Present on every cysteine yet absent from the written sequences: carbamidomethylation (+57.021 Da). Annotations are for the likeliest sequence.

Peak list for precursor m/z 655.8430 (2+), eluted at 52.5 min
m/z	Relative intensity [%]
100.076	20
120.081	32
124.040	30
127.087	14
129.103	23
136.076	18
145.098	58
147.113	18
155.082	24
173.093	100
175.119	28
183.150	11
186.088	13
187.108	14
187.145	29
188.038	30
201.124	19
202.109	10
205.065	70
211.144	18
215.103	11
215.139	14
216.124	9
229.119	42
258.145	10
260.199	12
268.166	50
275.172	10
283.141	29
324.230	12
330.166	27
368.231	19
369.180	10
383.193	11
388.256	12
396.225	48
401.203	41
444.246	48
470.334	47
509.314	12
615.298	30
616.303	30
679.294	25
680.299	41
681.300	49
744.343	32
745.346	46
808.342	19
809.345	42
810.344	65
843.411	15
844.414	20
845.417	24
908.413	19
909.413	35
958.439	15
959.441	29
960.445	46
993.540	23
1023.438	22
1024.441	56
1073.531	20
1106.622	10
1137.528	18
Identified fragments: {"b2": 205.065, "imm. F": 120.081, "y1-H2O": 129.103, "y9": 993.540, "y1": 147.113, "y3": 388.256, "y2": 275.172, "y10": 1106.622, "y2-NH3": 258.145}
First choice: GM(ox)IGSFSQVIQK
Match confidence: 0.90
Next best: none found
Modified residues: oxidation on M2; Calculated monoisotopic mass: 1309.6700 Da; Bond coverage: 5 of 11; Precursor neutral mass: 1309.671 Da

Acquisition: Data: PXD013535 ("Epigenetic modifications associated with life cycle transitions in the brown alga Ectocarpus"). Sample species: Ectocarpus siliculosus. Recorded for this sample: strain: Ec32; material: histones from isolated nuclei; extract: acid-extracted histones, SDS-PAGE gel band, protease digest. Proteins were subjected to digestion with trypsin. Setup: Q Exactive HF-X, HCD.